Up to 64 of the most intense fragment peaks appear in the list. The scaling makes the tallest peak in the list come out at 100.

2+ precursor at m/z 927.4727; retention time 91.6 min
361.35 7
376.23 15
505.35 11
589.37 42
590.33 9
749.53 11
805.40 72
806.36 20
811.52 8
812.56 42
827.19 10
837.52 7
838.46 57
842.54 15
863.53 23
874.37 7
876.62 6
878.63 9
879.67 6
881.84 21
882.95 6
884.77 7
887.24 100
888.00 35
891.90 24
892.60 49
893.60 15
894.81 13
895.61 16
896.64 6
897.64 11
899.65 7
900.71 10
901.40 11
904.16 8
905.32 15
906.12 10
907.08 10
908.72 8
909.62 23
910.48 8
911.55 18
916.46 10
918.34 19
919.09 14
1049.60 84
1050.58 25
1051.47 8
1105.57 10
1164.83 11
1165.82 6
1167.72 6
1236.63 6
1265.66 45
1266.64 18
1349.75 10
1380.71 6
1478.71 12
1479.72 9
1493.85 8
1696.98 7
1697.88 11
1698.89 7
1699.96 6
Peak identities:
mz,ion
361.35,b1
376.23,y1
505.35,y2
589.37,b3
590.33,b3 M+1
749.53,y4
805.40,b5
806.36,b5 M+1
878.63,y5
918.34,precursor-H2O 2+
1049.60,y7
1050.58,y7 M+1
1105.57,b8
1236.63,b9
1265.66,y9
1266.64,y9 M+1
1349.75,b10
1380.71,y10
1478.71,b11
1479.72,b11 M+1
1493.85,y11
Interpretation: (tmt)-MLDTDGNEMIEK(tmt)
Confidence: 0.99
Chemical formula: C72[13C]8H134N16[15N]2O27S2
Calculated monoisotopic mass: 1852.9316 Da
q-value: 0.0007
Source protein: Calcium uptake protein 2, mitochondrial (MICU2, Q8IYU8)
Observed mass: 1852.931 Da
Stretches of unproven order: T4-D5, G6-N7

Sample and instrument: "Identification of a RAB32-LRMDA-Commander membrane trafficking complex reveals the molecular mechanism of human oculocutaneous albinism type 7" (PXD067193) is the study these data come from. Sampled organism(s): Homo sapiens. Sample conditions: material: GFP-trap pulldown from cultured cells; treatment: GFP-trap pull-down; method: TMT 10plex, high-pH fractionated, SPS-MS3, Proteome Discoverer result file. Protein digestion was performed with trypsin. Fragment ions were generated by CID. Expect fragment mass errors of up to 0.5 m/z.